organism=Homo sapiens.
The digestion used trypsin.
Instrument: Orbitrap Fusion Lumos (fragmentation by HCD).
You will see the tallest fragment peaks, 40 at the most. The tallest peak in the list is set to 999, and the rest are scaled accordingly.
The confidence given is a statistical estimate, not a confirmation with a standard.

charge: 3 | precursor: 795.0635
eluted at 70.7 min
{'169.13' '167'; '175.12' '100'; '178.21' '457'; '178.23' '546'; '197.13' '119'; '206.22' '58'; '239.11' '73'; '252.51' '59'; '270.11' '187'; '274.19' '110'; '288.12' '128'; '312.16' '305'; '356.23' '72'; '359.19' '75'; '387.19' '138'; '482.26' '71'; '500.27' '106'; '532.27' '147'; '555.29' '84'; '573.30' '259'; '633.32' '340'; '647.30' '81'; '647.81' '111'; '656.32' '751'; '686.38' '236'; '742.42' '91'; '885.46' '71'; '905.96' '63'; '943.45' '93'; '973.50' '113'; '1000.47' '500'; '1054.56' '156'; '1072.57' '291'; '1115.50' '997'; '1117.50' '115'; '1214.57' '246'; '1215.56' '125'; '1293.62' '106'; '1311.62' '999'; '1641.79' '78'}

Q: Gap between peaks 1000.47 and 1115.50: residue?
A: Measured gap 115.03 versus residue mass 115.03: a match to aspartate (D).

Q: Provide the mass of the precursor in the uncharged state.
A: With 1.00728 as the proton mass, (m/z − 1.00728) × 3 = 2382.169 Da.

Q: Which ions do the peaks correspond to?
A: 175.12 is y1, 274.19 is y2, 532.27 is y4, 633.32 is y5, 943.45 is y7, 1000.47 is y8, 1115.50 is y9, 1214.57 is y10, 1311.62 is y11, 656.32 is y11^2, 1641.79 is y15, 288.12 is b3, 387.19 is b4, 500.27 is b5, 742.42 is b6, 973.50 is b9, 1072.57 is b10, 1293.62 is y11-18, 647.30 is y11-18^2, 647.81 is y11-17^2, 270.11 is b3-18, 482.26 is b5-18, 1054.56 is b10-18, 359.19 is a4, 169.13 is VP-28 internal, 197.13 is VP internal, 312.16 is PVD internal

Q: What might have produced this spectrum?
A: ASEVLK(gg)SSGVPVDGFYTEEVR, probability 99%